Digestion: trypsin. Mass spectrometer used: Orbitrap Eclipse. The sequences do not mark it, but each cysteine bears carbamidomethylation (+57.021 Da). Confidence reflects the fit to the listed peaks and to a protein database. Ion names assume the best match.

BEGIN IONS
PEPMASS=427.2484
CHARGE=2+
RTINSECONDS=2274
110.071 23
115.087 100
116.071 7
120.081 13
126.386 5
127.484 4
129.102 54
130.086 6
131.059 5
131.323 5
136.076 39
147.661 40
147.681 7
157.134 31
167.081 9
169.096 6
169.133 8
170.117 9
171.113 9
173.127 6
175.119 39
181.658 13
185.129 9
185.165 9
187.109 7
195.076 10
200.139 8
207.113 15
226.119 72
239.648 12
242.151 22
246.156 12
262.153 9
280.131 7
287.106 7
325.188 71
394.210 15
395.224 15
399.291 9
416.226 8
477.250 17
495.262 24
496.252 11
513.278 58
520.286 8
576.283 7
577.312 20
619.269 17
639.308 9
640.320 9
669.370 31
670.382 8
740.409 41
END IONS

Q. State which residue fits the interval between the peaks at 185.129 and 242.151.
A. The residue mass of glycine (G) is 57.021, which matches the gap of 57.022.

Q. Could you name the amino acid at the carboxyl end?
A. Arginine, i.e. R.

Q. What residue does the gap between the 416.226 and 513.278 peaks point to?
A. A gap of 97.052 fits proline (P), residue mass 97.053.

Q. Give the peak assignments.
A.
175.119 → y1+ +R
262.153 → y2+ +S
416.226 → y4+ +PG
513.278 → y5+ +P
669.370 → y7+ +GV
185.129 → b2+ +AI
242.151 → b3+ +G
495.262 → y5-H2O+
496.252 → y5-NH3+
157.134 → a2+

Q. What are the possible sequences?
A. AIGVPPGSR
Chance of being right: 98%
Not ruled out: none in contention